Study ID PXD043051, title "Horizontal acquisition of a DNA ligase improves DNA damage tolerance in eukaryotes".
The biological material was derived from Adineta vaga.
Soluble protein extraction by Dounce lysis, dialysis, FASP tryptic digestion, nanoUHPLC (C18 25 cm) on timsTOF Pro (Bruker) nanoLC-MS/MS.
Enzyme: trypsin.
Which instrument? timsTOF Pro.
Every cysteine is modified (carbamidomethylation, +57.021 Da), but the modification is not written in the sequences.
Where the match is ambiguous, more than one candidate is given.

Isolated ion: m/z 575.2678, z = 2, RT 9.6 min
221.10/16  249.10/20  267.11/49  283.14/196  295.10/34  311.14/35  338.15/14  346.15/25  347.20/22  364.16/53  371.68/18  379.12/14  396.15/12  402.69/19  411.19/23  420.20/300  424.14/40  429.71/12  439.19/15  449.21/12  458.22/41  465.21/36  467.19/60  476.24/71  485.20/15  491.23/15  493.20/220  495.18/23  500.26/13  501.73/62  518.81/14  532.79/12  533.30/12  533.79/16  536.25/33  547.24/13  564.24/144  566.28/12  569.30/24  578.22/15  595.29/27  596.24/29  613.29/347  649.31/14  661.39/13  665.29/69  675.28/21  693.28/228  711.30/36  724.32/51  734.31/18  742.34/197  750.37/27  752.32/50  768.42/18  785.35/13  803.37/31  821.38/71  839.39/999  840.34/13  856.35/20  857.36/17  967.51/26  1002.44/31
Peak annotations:
347.20: y3 +AEK
476.24: y4 +E
613.29: y5 +H
742.34: y6 +E
371.68: y6++
839.39: y7 +P
420.20: y7++
1002.44: y8 +Y
501.73: y8++
311.14: b2 +FY
458.22: y4-H2O
595.29: y5-H2O
724.32: y6-H2O
821.38: y7-H2O
411.19: y7-H2O++
856.35: b7-H2O
493.20: b8-H2O++
283.14: a2
249.10: int. EH-H2O
267.11: int. EH
338.15: int. HEA
364.16: int. PEH
396.15: int. EHE
467.19: int. EHEA
564.24: int. PEHEA
693.28: int. PEHEAE
Peptide matches:
1. FYPEHEAEK: high, 99%
Formula: C53H72N12O17
Calculated mass: 1148.5138 Da
Precursor error: +6.3 ppm
Explained intensity: 80%
Bonds covered: 6 of 8
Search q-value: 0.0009